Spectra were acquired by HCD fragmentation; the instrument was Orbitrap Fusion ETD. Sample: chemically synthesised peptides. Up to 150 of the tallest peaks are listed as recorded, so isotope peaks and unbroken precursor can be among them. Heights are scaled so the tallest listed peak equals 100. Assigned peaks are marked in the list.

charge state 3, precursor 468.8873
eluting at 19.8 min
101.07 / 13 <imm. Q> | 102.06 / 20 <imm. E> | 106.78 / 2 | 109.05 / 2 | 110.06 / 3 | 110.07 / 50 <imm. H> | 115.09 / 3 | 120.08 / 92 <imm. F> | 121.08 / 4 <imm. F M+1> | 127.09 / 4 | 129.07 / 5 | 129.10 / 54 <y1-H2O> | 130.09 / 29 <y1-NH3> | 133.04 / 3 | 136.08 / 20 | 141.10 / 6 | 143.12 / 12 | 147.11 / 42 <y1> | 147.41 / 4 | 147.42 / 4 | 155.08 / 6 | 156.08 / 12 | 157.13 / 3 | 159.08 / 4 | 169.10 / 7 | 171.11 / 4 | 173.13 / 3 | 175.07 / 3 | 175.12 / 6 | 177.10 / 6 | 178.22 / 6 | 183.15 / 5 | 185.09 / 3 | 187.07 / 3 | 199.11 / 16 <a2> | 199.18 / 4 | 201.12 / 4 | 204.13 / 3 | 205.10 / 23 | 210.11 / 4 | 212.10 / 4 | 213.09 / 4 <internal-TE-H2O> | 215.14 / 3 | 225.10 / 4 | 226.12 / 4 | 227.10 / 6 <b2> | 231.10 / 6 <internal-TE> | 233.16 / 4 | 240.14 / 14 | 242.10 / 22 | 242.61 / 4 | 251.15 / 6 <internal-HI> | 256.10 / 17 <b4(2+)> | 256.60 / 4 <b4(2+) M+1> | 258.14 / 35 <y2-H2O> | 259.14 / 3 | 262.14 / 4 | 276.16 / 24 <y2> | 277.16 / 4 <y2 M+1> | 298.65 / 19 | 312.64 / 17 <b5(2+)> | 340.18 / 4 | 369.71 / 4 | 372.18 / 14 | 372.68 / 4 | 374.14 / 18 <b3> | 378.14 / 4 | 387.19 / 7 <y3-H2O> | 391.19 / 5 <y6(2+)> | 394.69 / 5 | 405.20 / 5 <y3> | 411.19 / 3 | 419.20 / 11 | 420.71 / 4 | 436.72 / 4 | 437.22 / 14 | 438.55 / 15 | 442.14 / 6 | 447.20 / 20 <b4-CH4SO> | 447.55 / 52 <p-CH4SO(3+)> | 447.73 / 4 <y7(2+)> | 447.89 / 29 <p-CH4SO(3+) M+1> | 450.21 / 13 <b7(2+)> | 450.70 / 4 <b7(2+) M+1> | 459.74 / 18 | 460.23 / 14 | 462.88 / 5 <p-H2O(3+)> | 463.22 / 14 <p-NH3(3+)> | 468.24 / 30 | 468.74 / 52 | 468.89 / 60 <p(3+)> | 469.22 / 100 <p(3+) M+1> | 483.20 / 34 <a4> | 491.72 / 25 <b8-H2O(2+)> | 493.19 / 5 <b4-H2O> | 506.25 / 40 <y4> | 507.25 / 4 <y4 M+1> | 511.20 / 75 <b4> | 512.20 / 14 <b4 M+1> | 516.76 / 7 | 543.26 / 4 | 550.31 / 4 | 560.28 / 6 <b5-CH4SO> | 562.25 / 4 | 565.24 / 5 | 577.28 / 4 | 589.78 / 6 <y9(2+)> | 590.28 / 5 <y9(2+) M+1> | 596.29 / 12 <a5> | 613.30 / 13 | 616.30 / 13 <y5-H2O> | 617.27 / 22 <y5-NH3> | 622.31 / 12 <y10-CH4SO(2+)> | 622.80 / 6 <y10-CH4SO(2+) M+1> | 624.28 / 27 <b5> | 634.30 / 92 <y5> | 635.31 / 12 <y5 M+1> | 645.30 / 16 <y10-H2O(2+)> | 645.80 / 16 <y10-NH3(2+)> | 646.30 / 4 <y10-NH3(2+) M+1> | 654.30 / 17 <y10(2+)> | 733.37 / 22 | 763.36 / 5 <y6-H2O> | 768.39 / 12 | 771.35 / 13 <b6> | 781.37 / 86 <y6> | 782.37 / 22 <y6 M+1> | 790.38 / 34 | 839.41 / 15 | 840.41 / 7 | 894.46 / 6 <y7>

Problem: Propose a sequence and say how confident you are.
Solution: PEM[Oxidation]HIFQTEEK
Conf.: confident

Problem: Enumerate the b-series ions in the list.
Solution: b2, b3, b4, b5, b6 and b7.